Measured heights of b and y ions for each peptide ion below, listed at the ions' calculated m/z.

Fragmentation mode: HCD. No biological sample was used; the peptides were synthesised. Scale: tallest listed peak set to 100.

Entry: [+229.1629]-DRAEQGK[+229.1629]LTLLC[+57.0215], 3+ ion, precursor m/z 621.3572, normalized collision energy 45
(1243.716 2) "b7"
(886.458 17) "b6"
(829.437 3) "b5"
(729.427 13) "b9(2+)"
(701.378 8) "b4"
(678.904 16) "b8(2+)"
(622.362 20) "b7(2+)"
(572.335 4) "b3"
(501.298 7) "b2"
(443.733 6) "b6(2+)"
(351.193 12) "b4(2+)"
(345.197 27) "b1"
(292.133 14) "y2"
(286.671 2) "b3(2+)"
(251.153 12) "b2(2+)"
(179.048 100) "y1"

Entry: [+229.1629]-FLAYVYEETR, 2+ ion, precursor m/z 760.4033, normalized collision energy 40
(1345.688 2) "b9"
(1143.568 3) "y9"
(1030.484 6) "y8"
(959.447 4) "y7"
(823.492 24) "b5"
(796.384 4) "y6"
(724.423 50) "b4"
(697.315 6) "y5"
(561.360 62) "b3"
(534.252 4) "y4"
(490.323 42) "b2"
(405.209 18) "y3"
(377.239 73) "b1"
(276.167 100) "y2"
(175.119 71) "y1"

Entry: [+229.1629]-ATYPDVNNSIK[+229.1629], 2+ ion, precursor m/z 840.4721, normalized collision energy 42
(1278.689 2) "y9"
(1191.584 2) "b9"
(1115.626 10) "y8"
(1104.552 3) "b8"
(1018.573 2) "y7"
(990.509 3) "b7"
(903.546 8) "y6"
(876.466 4) "b6"
(804.478 9) "y5"
(777.398 33) "b5"
(690.435 9) "y4"
(576.392 15) "y3"
(565.318 35) "b3"
(489.360 18) "y2"
(402.255 100) "b2"
(376.276 73) "y1"
(301.207 90) "b1"

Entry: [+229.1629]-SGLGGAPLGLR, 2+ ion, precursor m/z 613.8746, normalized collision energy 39
(1052.630 10) "b10"
(939.546 19) "b9"
(910.547 16) "y10"
(882.525 11) "b8"
(853.525 6) "y9"
(769.441 4) "b7"
(740.441 20) "y8"
(683.420 5) "y7"
(672.388 74) "b6"
(626.398 4) "y6"
(601.351 32) "b5"
(555.361 14) "y5"
(544.329 9) "b4"
(487.308 19) "b3"
(458.309 3) "y4"
(374.224 27) "b2"
(345.224 8) "y3"
(317.202 30) "b1"
(288.203 6) "y2"
(175.119 100) "y1"

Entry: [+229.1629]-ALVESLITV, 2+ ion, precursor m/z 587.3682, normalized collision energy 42
(955.603 1) "b7"
(842.518 23) "b6"
(729.434 100) "b5"
(642.402 65) "b4"
(513.360 40) "b3"
(414.291 42) "b2"
(301.207 20) "b1"
(219.134 39) "y2"
(118.086 7) "y1"

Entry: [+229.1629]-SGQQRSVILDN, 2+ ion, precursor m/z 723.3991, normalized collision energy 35
(1129.596 3) "y10"
(1085.626 4) "b8"
(972.542 4) "b7"
(944.516 3) "y8"
(657.372 100) "b10(2+)"
(630.341 4) "b4"
(599.859 19) "b9(2+)"
(543.317 28) "b8(2+)"
(502.282 6) "b3"
(486.775 18) "b7(2+)"
(437.241 10) "b6(2+)"
(393.725 12) "b5(2+)"
(361.172 3) "y3"
(317.202 8) "b1"
(248.088 8) "y2"
(133.061 5) "y1"

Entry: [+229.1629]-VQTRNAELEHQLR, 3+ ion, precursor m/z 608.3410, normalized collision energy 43
(1270.695 6) "b9"
(1109.570 13) "y9"
(1028.569 4) "b7"
(995.527 11) "y8"
(924.490 9) "y7"
(795.447 28) "y6"
(768.410 6) "b11(2+)"
(747.892 7) "y12(2+)"
(704.381 20) "b10(2+)"
(683.863 2) "y11(2+)"
(682.363 28) "y5"
(635.851 78) "b9(2+)"
(633.339 2) "y10(2+)"
(571.330 25) "b8(2+)"
(558.345 14) "b3"
(553.320 61) "y4"
(514.788 48) "b7(2+)"
(498.267 4) "y8(2+)"
(457.297 41) "b2"
(450.267 4) "b6(2+)"
(416.262 21) "y3"
(414.748 9) "b5(2+)"
(357.727 21) "b4(2+)"
(329.239 36) "b1"
(288.203 18) "y2"
(277.164 7) "y4(2+)"
(175.119 100) "y1"

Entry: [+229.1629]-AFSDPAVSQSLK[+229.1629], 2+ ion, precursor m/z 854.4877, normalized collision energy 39
(1407.768 2) "y11"
(1260.700 2) "y10"
(1173.668 2) "y9"
(1132.584 2) "b9"
(1058.641 36) "y8"
(1004.525 3) "b8"
(961.588 2) "y7"
(917.493 9) "b7"
(890.551 8) "y6"
(818.425 15) "b6"
(791.482 24) "y5"
(747.387 3) "b5"
(704.450 7) "y4"
(650.335 100) "b4"
(576.392 18) "y3"
(535.308 12) "b3"
(489.360 37) "y2"
(448.276 19) "b2"
(376.276 69) "y1"
(301.207 37) "b1"

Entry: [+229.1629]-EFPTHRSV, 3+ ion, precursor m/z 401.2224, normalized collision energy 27
(704.382 6) "b4"
(696.379 8) "y6"
(599.326 32) "y5"
(542.790 3) "b7(2+)"
(506.281 100) "b2"
(499.274 15) "b6(2+)"
(498.278 61) "y4"
(422.227 4) "y7(2+)"
(361.219 14) "y3"
(359.213 41) "b1"
(348.693 13) "y6(2+)"
(300.167 2) "y5(2+)"
(249.643 16) "y4(2+)"
(205.118 1) "y2"

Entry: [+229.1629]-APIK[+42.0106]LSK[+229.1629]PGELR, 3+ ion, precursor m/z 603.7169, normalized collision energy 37
(1298.799 5) "y9"
(1128.694 6) "y8"
(1015.610 8) "y7"
(928.578 3) "y6"
(881.566 4) "b6"
(818.016 17) "b11(2+)"
(794.534 6) "b5"
(761.474 36) "b10(2+)"
(754.972 100) "y11(2+)"
(706.445 7) "y10(2+)"
(696.953 4) "b9(2+)"
(681.450 14) "b4"
(649.903 17) "y9(2+)"
(619.915 57) "b7(2+)"
(571.320 37) "y5"
(564.851 6) "y8(2+)"
(511.344 6) "b3"
(508.309 11) "y7(2+)"
(464.793 5) "y6(2+)"
(398.260 4) "b2"
(341.228 7) "b4(2+)"
(301.207 64) "b1"
(288.203 29) "y2"
(175.119 46) "y1"

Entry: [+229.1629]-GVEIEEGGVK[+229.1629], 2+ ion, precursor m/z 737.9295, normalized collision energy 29
(1188.667 19) "y9"
(1099.583 69) "b9"
(1089.599 69) "y8"
(1000.515 20) "b8"
(960.556 80) "y7"
(943.493 17) "b7"
(886.472 94) "b6"
(847.472 78) "y6"
(757.429 56) "b5"
(718.430 95) "y5"
(628.387 68) "b4"
(589.387 100) "y4"
(532.366 19) "y3"
(515.303 99) "b3"
(386.260 61) "b2"
(376.276 98) "y1"

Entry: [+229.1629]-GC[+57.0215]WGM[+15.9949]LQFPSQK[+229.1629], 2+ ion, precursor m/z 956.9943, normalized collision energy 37
(1225.570 4) "b8"
(1078.501 8) "b7"
(1076.630 8) "y7"
(963.546 10) "y6"
(950.443 4) "b6"
(837.359 8) "b5"
(835.488 35) "y5"
(690.323 27) "b4"
(688.419 100) "y4"
(633.302 15) "b3"
(591.366 9) "y3"
(504.334 14) "y2"
(447.222 28) "b2"
(376.276 67) "y1"
(287.192 9) "b1"

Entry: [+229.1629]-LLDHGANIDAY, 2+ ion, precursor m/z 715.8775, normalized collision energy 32
(1178.637 2) "b9"
(1063.610 1) "b8"
(975.417 1) "y9"
(950.526 6) "b7"
(860.390 1) "y8"
(836.483 7) "b6"
(765.446 5) "b5"
(708.424 21) "b4"
(625.341 21) "b10(2+)"
(589.822 100) "b9(2+)"
(571.365 25) "b3"
(532.309 21) "b8(2+)"
(475.766 88) "b7(2+)"
(456.338 7) "b2"
(418.745 24) "b6(2+)"
(383.226 22) "b5(2+)"
(343.254 4) "b1"
(253.118 2) "y2"
(182.081 4) "y1"

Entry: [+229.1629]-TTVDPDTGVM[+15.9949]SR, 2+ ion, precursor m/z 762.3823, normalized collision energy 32
(1193.547 3) "y11"
(1115.578 4) "b9"
(1092.499 1) "y10"
(1016.510 6) "b8"
(993.431 3) "y9"
(959.488 2) "b7"
(878.404 41) "y8"
(858.441 28) "b6"
(666.324 19) "y6"
(646.361 100) "b4"
(531.334 8) "b3"
(432.266 7) "b2"
(331.218 7) "b1"
(262.151 2) "y2"
(175.119 4) "y1"